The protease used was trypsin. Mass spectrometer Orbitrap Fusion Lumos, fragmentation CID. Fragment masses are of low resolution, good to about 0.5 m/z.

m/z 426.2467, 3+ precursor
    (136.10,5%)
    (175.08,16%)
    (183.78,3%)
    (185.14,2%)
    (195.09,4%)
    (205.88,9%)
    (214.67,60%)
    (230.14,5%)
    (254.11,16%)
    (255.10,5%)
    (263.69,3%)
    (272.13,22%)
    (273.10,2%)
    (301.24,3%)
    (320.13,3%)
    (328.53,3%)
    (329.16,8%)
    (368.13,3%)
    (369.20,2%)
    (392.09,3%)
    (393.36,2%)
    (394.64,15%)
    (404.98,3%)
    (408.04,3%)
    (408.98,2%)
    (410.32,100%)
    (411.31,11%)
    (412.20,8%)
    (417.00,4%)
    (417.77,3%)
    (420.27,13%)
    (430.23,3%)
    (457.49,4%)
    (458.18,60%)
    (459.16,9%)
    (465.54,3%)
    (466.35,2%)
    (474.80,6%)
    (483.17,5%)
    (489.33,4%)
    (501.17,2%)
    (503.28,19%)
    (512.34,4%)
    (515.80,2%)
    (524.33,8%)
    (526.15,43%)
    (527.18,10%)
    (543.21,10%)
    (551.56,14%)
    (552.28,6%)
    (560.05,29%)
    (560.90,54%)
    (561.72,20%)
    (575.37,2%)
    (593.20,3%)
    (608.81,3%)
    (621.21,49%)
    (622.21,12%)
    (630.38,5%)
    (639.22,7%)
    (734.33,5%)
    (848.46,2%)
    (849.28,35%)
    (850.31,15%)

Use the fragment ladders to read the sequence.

With a charge of 3+, the precursor at m/z 426.2467 amounts to 1275.718 Da as a neutral molecule.

y series, read from the C-terminus, starting from water plus a proton (19.018):
y1 175.08: +156.06 = R
y2 272.13: +97.05 = P
y4 543.21: +271.08 = a gap that may be D + R (this step gives no order)
Last y ion to whole peptide (MH+): 733.52 = a gap that may be F + K(+229.16), or K(+229.16) + M(+15.99), after taking off the terminal +229.16 (this step gives no order)

The b ions, taken from the N-terminus, build up from a proton (1.007):
b1 329.16: +328.15 = V with the terminal +229.16
b2 458.18: +129.02 = E
b3 621.21: +163.03 = Y
b4 734.33: +113.12 = L/I
b5 849.28: +114.95 = D
Last b -> MH+ - H2O (whole peptide): 409.43 = an unresolved gap

From b 849.28, y 272.13 and the neutral mass: 156.32 = R

Match = [+229.1629]-VEYIDRPR, mass (calc.) = 1275.714 Da. Note that the steps do not separate L from I.

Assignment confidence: very high, 99%
Explained peaks: 136.10: imm. Y, 175.08: y1, 214.67: y3^2, 254.11: y2-H2O, 272.13: y2, 301.24: a1, 329.16: b1, 410.32: y6^2, 420.27: precursor-H2O^3, 430.23: a2, 458.18: b2, 459.16: b2+i, 474.80: y7^2, 503.28: b6^2, 526.15: y4-NH3, 527.18: y4-NH3+i, 543.21: y4, 551.56: b7^2, 621.21: b3, 622.21: b3+i, 734.33: b4, 849.28: b5, 850.31: b5+i